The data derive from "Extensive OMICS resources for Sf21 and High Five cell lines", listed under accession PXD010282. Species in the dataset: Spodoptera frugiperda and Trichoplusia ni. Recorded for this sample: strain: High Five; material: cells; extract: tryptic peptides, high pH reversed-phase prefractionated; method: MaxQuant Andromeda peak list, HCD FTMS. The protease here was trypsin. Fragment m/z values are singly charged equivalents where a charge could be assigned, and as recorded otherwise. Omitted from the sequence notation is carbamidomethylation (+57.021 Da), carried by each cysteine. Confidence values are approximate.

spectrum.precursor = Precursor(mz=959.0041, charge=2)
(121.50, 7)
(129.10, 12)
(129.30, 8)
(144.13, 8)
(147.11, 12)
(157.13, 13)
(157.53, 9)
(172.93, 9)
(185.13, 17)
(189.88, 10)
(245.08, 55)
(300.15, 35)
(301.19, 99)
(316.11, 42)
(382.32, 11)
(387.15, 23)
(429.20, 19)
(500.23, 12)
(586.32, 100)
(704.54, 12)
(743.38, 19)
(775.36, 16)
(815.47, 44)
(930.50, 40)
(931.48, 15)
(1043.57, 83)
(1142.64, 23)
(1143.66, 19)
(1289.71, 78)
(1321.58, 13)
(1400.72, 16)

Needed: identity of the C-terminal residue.
Lysine (K)

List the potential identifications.
ALDEAQFVIDTKPSTPGK
Reliability: 99%
Other contenders: none found

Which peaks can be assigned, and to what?
147.11: y1
301.19: y3
586.32: y6
815.47: y8
930.50: y9
1043.57: y10
1142.64: y11
1289.71: y12
185.13: b2
300.15: b3
429.20: b4
500.23: b5
775.36: b7
129.10: y1-H2O
1400.72: y13-NH3
157.13: a2
245.08: internal-DE
316.11: internal-DEA

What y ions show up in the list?
y1, y3, y6, y8, y9, y10, y11 and y12.

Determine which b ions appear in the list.
b2, b3, b4, b5 and b7.